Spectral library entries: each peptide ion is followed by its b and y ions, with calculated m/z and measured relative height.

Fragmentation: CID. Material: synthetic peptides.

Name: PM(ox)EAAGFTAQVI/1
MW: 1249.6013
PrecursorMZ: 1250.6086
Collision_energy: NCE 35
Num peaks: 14
359.2289 1 y3
374.1380 2 b3
445.1751 5 b4
516.2123 4 b5
573.2337 2 b6
720.3021 9 b7
735.4036 1 y7
806.4407 4 y8
821.3498 7 b8
877.4778 3 y9
892.3869 10 b9
1006.5204 2 y10
1020.4455 40 b10
1119.5139 100 b11

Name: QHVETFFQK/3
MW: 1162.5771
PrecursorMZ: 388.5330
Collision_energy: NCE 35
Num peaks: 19
147.1128 9 y1
211.6235 12 y3^2+
247.6215 15 b4^2+
266.1248 6 b2
275.1714 12 y2
285.1577 29 y4^2+
298.1454 21 b5^2+
335.6816 24 y5^2+
365.1932 9 b3
371.6796 53 b6^2+
422.2398 100 y3
445.2138 9 b7^2+
494.2358 15 b4
509.2431 9 b8^2+
518.2665 6 y8^2+
569.3082 29 y4
595.2834 21 b5
670.3559 12 y5
742.3519 6 b6

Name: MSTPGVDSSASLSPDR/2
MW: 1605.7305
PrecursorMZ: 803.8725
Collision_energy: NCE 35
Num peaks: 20
387.1987 7 y3
474.2307 18 y4
573.2701 2 b6
587.3148 2 y5
644.3124 100 y13^2+
674.3468 6 y6
688.2971 2 b7
694.8362 28 y14^2+
738.3522 1 y15^2+
745.3839 3 y7
832.4159 3 y8
862.3611 1 b9
919.4479 8 y9
933.3982 1 b10
1020.4302 1 b11
1034.4749 16 y10
1133.5433 9 y11
1190.5648 3 y12
1220.5464 4 b13
1287.6176 17 y13

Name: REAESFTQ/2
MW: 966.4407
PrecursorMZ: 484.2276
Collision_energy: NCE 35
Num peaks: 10
147.0764 19 y1
248.1241 47 y2
286.1510 3 b2
357.1881 5 b3
395.1925 10 y3
411.1931 16 b7^2+
573.2627 12 b5
611.2672 4 y5
720.3311 69 b6
821.3788 100 b7

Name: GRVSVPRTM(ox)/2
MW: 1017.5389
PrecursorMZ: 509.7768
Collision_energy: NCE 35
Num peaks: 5
376.7299 50 b7^2+
427.2538 50 b8^2+
499.2987 100 b5
520.2548 75 y4
805.4236 25 y7

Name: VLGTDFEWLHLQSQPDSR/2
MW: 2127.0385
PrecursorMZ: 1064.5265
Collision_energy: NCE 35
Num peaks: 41
371.2289 2 b4
377.1779 2 y3
474.2307 45 y4
486.2558 6 b5
534.2651 3 y9^2+
599.7982 1 b10^2+
602.2892 16 y5
633.3243 2 b6
656.3402 2 b11^2+
683.8467 5 y11^2+
689.3213 53 y6
720.3695 3 b12^2+
748.3680 3 y12^2+
762.3668 7 b7
763.8856 3 b13^2+
817.3799 73 y7
821.9023 50 y13^2+
827.9149 5 b14^2+
876.4412 6 b15^2+
879.4157 14 y14^2+
929.9396 9 y15^2+
930.4639 100 y8
933.9547 5 b16^2+
948.4462 15 b8
958.4503 61 y16^2+
977.4707 4 b17^2+
1014.9923 4 y17^2+
1067.5228 7 y9
1180.6069 70 y10
1198.5891 47 b10
1311.6732 63 b11
1366.6863 60 y11
1439.7318 40 b12
1495.7288 18 y12
1526.7638 12 b13
1642.7972 10 y13
1654.8224 47 b14
1751.8751 1 b15
1757.8242 4 y14
1866.9021 40 b16
1953.9341 5 b17

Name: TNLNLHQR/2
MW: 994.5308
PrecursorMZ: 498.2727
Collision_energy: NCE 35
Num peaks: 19
175.1190 17 y1
216.0979 58 b2
277.1639 3 y4^2+
303.1775 44 y2
329.1819 18 b3
334.1854 8 y5^2+
347.1876 1 b6^2+
390.7274 67 y6^2+
411.2169 3 b7^2+
440.2365 99 y3
443.2249 19 b4
447.7488 30 y7^2+
553.3205 50 y4
556.3090 25 b5
667.3634 100 y5
693.3679 30 b6
780.4475 59 y6
821.4265 18 b7
894.4904 2 y7

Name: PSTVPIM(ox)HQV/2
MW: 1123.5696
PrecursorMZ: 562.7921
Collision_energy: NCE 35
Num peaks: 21
185.0921 3 b2
246.1448 2 y2
286.1397 7 b3
370.6916 10 y6^2+
383.2037 6 y3
385.2082 21 b4
440.2233 1 b8^2+
470.7497 2 y8^2+
482.2609 2 b5
504.2526 28 b9^2+
514.2657 3 y9^2+
530.2391 20 y4
595.3450 2 b6
643.3232 2 y5
740.3760 100 y6
742.3804 3 b7
839.4444 5 y7
879.4393 3 b8
940.4921 6 y8
1007.4979 2 b9
1027.5240 2 y9

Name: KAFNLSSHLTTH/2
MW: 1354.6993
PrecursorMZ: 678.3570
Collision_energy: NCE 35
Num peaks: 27
257.1244 15 y2
347.2078 4 b3
358.1721 20 y3
443.2325 5 b8^2+
448.2352 2 y8^2+
461.2507 2 b4
471.2562 15 y4
499.7745 9 b9^2+
505.2567 5 y9^2+
550.2984 9 b10^2+
574.3348 20 b5
578.7909 34 y10^2+
600.8222 11 b11^2+
608.3151 16 y5
614.3094 100 y11^2+
661.3668 22 b6
695.3471 18 y6
748.3988 7 b7
782.3792 63 y7
885.4577 18 b8
895.4632 22 y8
998.5418 41 b9
1009.5061 21 y9
1099.5895 43 b10
1156.5746 20 y10
1200.6372 66 b11
1227.6117 15 y11

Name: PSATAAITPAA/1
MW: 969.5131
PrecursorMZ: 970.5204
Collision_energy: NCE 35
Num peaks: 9
357.1768 5 b4
428.2140 7 b5
499.2511 21 b6
543.3137 1 y6
612.3351 33 b7
713.3828 100 b8
715.3985 2 y8
810.4356 7 b9
881.4727 22 b10

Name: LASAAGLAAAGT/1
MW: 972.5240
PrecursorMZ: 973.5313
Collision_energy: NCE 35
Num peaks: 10
471.2562 3 b6
560.3038 3 y7
584.3402 9 b7
631.3409 4 y8
655.3774 22 b8
702.3781 2 y9
726.4145 49 b9
789.4101 4 y10
797.4516 100 b10
854.4730 53 b11

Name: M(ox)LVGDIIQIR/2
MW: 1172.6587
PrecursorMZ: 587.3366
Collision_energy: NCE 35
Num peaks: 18
175.1190 2 y1
261.1267 25 b2
288.2030 7 y2
360.1952 46 b3
416.2616 18 y3
417.2166 5 b4
457.2769 2 y8^2+
529.3456 22 y4
532.2436 6 b5
642.4297 12 y5
645.3276 10 b6
757.4567 10 y6
758.4117 12 b7
814.4781 100 y7
886.4703 5 b8
913.5466 53 y8
999.5543 7 b9
1026.6306 2 y9

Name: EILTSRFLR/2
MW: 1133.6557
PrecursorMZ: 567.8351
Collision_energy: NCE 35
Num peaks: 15
175.1190 12 y1
243.1339 8 b2
288.2030 4 y2
339.7059 4 y5^2+
390.2298 6 y6^2+
435.2714 12 y3
446.7718 12 y7^2+
503.3138 100 y8^2+
544.2977 2 b5
678.4045 2 y5
700.3988 6 b6
779.4523 6 y6
847.4672 6 b7
892.5363 4 y7
960.5513 33 b8

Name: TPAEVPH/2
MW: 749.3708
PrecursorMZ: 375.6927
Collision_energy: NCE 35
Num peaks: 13
156.0768 6 y1
199.1077 16 b2
253.1295 9 y2
270.1448 7 b3
276.6425 4 y5^2+
325.1689 100 y6^2+
352.1979 9 y3
399.1874 4 b4
481.2405 9 y4
498.2558 3 b5
552.2776 40 y5
595.3086 2 b6
649.3304 4 y6